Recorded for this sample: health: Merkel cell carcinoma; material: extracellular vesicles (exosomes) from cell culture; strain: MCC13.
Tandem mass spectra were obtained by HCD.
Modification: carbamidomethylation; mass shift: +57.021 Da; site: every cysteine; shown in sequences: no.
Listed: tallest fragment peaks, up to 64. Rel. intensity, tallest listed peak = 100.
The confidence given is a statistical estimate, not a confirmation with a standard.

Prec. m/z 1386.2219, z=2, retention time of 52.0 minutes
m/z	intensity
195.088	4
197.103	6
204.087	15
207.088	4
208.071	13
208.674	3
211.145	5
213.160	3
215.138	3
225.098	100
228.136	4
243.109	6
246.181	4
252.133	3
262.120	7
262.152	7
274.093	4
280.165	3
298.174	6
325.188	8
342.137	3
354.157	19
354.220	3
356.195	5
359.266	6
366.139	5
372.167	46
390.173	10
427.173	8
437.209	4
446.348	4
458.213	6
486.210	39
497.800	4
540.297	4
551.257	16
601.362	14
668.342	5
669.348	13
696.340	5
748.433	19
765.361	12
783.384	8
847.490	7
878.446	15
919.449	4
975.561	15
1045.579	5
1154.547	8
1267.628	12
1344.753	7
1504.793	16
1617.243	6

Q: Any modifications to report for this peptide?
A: None.

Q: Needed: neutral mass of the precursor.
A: 2770.429 Da, found by subtracting 1.00728 from the m/z and multiplying the difference by 2.

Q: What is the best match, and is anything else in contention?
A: SHFNPLSLEELGSNTGIQVFNQIVK
Chance of being right: 99%

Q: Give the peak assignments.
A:
  197.103 a2+
  207.088 b2-H2O+
  211.145 internal PL
  213.160 internal IV
  225.098 b2+
  228.136 internal QV
  243.109 internal NQ
  246.181 y2+
  262.120 internal FN
  280.165 internal PLS-H2O
  298.174 internal PLS
  325.188 internal NPL
  354.157 b3-H2O+
  356.195 internal NQI
  359.266 y3+
  372.167 b3+
  458.213 a4+
  486.210 b4+
  601.362 y5+
  669.348 internal PLSLEE
  696.340 b6+
  748.433 y6+
  765.361 b7-H2O+
  783.384 b7+
  847.490 y7+
  878.446 b8-H2O+
  975.561 y8+
  1154.547 b10+
  1267.628 b11+
  1504.793 y14+

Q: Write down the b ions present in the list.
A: b2, b3, b4, b6, b7, b10 and b11.

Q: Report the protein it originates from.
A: Glia-derived nexin (SERPINE2, P07093), residues 20 to 44.